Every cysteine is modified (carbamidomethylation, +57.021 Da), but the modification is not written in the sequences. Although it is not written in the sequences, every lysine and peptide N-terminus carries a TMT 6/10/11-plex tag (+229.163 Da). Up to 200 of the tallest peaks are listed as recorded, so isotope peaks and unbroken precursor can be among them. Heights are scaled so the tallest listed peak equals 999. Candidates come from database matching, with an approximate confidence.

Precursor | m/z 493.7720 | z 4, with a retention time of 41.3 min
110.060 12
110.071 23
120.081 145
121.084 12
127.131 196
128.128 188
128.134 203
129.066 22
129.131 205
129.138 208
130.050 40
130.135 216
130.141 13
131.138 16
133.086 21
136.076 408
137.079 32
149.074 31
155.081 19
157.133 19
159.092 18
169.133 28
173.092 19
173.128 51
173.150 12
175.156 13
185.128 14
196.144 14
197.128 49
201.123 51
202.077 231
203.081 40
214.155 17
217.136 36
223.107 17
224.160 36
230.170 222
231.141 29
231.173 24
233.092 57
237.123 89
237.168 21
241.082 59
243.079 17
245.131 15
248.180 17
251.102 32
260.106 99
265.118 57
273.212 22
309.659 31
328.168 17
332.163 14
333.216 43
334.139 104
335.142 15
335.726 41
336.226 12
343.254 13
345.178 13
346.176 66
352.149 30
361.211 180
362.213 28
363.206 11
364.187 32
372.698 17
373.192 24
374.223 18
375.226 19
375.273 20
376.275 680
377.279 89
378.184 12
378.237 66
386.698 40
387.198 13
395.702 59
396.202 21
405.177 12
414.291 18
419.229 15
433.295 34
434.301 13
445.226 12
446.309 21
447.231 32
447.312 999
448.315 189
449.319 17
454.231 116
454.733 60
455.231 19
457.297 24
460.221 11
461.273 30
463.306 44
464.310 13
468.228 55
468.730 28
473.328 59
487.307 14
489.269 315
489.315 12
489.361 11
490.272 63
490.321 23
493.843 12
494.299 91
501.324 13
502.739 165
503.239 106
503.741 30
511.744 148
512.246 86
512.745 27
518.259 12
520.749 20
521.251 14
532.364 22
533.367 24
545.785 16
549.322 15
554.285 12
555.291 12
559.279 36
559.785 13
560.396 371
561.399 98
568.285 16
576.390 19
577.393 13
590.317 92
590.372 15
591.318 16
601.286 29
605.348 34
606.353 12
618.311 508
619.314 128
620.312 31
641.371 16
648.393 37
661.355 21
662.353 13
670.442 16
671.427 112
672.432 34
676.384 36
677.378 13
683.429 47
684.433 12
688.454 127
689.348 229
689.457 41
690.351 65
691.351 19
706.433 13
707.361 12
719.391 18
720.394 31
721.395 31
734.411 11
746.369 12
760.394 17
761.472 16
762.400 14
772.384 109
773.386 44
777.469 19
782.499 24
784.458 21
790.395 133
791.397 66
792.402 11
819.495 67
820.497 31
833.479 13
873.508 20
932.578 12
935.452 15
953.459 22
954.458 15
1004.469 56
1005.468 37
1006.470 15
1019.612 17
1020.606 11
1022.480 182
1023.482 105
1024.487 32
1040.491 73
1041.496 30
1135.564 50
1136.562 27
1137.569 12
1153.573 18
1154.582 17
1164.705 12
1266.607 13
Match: MQEATYSLMQLAK - very high
Mods: only the fixed ones
Molecular formula: C81[13C]8H148N18[15N]2O25S2
Calculated monoisotopic mass: 1971.0575 Da
Mass error: +0.7 ppm
Intensity explained: 71%
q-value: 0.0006
Precursor neutral mass: 1971.059 Da
Assigned peaks:
mz,ion
127.131,tag reporter
128.128,tag reporter
128.134,tag reporter
129.131,tag reporter
129.138,tag reporter
130.135,tag reporter
130.141,tag reporter
131.138,tag reporter
136.076,immonium Y
137.079,immonium Y iso1
155.081,internal AT-18
157.133,internal LA-28
173.092,internal AT
173.128,internal SL-28
185.128,internal LA
201.123,internal SL
217.136,internal LM-28
223.107,internal YS-28
224.160,y2(2+)
230.170,tag ion
231.173,tag ion iso1
233.092,internal YS-18
237.123,internal TY-28
245.131,internal LM
251.102,internal YS
260.106,internal MQ
265.118,internal TY
332.163,internal SLM
333.216,a1
334.139,internal TYS-18
335.142,internal TYS-18 iso1
346.176,internal YSL-18
352.149,internal TYS
361.211,b1
362.213,b1 iso1
364.187,internal YSL
373.192,internal LMQ
376.275,y1
377.279,y1 iso1
447.312,y2
448.315,y2 iso1
449.319,y2 iso2
460.221,internal SLMQ
461.273,a2
489.269,b2
490.272,b2 iso1
560.396,y3
561.399,y3 iso1
590.317,a3
591.318,a3 iso1
601.286,b3-17
618.311,b3
619.314,b3 iso1
620.312,b3 iso2
661.355,a4
662.353,a4 iso1
670.442,y4-18
671.427,y4-17
672.432,y4-17 iso1
688.454,y4
689.348,b4
689.457,y4 iso1
690.351,b4 iso1
691.351,b4 iso2
762.400,a5
772.384,b5-18
773.386,b5-18 iso1
790.395,b5
791.397,b5 iso1
792.402,b5 iso2
819.495,y5
820.497,y5 iso1
932.578,y6
935.452,b6-18
953.459,b6
954.458,b6 iso1
1019.612,y7
1020.606,y7 iso1
1022.480,b7-18
1023.482,b7-18 iso1
1024.487,b7-18 iso2
1040.491,b7
1041.496,b7 iso1
1135.564,b8-18
1136.562,b8-18 iso1
1137.569,b8-18 iso2
1153.573,b8
1154.582,b8 iso1
1266.607,b9-18

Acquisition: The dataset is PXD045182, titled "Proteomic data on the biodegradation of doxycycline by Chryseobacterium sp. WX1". This sample is of Chryseobacterium sp. P567 origin. Sample conditions: strain: WX1; material: cells; time: 24 h; medium: doxycycline degradation medium. Peptides were produced with trypsin as the protease. These are HCD spectra acquired on Orbitrap Exploris 480.